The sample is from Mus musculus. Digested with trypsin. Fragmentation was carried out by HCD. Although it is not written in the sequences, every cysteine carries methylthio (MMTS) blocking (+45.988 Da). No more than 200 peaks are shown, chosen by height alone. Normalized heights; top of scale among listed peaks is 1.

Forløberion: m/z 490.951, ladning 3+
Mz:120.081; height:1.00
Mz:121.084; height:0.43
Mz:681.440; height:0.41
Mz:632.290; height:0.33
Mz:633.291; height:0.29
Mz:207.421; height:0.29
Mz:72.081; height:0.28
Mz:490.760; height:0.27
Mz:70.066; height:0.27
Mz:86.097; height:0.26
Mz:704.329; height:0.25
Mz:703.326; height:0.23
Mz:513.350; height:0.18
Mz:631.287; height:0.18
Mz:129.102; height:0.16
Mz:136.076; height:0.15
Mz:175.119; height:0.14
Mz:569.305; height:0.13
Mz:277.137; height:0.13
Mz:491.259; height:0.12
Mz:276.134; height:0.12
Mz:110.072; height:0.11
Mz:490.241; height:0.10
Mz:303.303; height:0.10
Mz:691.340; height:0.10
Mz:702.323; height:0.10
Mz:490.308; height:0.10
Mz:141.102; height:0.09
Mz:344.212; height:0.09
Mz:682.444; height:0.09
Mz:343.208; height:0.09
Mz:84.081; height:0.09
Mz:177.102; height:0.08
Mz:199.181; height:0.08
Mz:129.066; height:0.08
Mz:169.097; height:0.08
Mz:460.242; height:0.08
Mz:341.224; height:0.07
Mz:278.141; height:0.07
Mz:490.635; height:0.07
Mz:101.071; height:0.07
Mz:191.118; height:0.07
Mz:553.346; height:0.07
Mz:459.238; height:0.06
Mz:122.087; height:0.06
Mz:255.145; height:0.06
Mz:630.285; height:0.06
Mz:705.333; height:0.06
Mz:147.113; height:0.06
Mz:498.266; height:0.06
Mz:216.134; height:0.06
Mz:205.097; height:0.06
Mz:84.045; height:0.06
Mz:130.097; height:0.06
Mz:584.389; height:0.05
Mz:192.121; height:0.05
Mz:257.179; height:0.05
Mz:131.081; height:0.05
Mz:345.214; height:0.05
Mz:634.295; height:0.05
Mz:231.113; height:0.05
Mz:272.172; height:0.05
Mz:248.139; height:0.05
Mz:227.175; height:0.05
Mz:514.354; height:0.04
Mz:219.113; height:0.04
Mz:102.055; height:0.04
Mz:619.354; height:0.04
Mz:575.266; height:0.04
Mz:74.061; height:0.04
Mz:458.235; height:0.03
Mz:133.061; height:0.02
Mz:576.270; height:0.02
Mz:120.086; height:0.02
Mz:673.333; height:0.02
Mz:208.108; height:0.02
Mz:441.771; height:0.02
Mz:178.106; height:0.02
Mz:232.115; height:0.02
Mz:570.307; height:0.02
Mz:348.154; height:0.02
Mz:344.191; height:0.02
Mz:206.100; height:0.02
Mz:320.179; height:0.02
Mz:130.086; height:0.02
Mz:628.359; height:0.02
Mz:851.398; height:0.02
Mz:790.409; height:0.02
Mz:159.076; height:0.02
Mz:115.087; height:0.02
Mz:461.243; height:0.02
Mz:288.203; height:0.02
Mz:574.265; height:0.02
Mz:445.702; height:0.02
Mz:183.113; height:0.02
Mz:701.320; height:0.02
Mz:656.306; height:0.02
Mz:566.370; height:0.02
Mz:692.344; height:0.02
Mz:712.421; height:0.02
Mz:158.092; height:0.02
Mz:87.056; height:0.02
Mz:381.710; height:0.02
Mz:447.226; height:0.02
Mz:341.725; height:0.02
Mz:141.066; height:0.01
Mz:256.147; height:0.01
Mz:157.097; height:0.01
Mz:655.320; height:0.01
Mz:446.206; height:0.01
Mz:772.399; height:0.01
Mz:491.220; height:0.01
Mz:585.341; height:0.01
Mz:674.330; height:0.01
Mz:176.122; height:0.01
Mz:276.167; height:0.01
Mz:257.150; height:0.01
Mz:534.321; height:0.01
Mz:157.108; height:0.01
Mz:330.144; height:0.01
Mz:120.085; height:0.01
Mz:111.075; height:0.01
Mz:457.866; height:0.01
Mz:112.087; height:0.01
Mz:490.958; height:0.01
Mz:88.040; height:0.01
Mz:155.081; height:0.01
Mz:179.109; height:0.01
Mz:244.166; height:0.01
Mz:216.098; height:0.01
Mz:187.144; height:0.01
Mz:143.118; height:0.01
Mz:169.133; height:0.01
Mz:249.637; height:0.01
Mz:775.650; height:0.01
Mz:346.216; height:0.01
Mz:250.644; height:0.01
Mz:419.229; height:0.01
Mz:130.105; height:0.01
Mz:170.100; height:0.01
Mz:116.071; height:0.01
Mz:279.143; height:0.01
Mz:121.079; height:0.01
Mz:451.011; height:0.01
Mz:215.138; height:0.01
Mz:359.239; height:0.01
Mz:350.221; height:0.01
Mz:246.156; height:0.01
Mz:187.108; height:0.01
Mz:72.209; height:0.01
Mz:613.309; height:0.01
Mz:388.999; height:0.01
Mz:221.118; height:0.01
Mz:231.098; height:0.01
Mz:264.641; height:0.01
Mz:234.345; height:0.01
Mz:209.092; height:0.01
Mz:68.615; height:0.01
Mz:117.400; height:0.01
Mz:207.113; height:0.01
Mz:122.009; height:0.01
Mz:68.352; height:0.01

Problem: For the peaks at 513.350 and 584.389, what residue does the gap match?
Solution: The separation is 71.039, consistent with alanine (A) at residue mass 71.037.

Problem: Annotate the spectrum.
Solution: 147.113 y1 +K; 74.061 y1++; 513.350 y4 +PLR; 257.179 y4++; 584.389 y5 +A; 681.440 y6 +P; 341.224 y6++; 628.359 y11++; 216.134 b2 +SK; 344.191 b3 +Q; 264.641 b5++ +PS; 691.340 b6 +Y; 790.409 b7 +V; 129.102 y1-H2O; 130.086 y1-NH3; 619.354 y11-H2O++; 673.333 b6-H2O; 772.399 b7-H2O; 330.144 PSY-H2O internal; 348.154 PSY internal; 447.226 PSYV internal; 70.066 imm. P; 72.081 imm. V; 84.045 imm. Q-NH3; 84.081 imm. K-NH3; 86.097 imm. L/I; 101.071 imm. Q; 112.087 imm. R-NH3; 136.076 imm. Y; 130.105 y1-H2O 13C; 341.725 y6++ 13C; 514.354 y4 13C; 674.330 b6-H2O 13C; 682.444 y6 13C; 692.344 b6 13C

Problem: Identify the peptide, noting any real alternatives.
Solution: SKQPSYVPAPLRK (99%)

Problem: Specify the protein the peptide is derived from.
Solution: LIM domain only 7 (Lmo7, A0AAQ4VMW3), residues 266 to 278.

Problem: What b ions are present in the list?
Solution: b2, b3, b5, b6 and b7.

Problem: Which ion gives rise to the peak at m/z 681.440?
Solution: m/z: 681.440 | Ion: y6 | Description: the last 6 residues (PAPLRK), charge 1+

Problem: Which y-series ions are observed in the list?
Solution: y1, y4, y5, y6 and y11.